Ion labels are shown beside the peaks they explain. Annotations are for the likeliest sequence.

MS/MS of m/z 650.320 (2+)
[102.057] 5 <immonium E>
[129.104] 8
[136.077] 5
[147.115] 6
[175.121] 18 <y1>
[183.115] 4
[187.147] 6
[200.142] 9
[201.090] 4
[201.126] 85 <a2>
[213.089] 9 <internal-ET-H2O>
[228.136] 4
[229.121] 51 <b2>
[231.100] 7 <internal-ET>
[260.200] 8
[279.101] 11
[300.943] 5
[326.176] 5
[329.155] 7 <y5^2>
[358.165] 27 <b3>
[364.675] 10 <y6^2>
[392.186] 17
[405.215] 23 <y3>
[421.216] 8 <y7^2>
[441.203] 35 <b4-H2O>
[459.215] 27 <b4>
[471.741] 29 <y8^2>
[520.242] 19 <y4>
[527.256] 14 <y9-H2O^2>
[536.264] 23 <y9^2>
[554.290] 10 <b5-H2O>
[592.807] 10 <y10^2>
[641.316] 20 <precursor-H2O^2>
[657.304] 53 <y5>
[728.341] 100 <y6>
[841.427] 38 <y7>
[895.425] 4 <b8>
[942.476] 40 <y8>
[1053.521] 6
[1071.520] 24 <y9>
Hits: {"DLETIAHDTER": "very strong"}
PTMs: none; Formula: C53H86N16O22; Calculated monoisotopic mass: 1298.6103 Da; Intensity explained: 87%; Cleavages seen: 9 of 10; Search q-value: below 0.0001; Precursor neutral mass: 1298.625 Da; Order not fixed by the main ion series: T9-E10

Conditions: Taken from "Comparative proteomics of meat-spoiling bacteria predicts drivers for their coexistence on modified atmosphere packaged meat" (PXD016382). Sample conditions: material: bacterial cells; medium: meat simulation medium; time: exponential growth phase. The proteins had been digested by trypsin. Spectra from Q Exactive HF-X, fragmentation method HCD.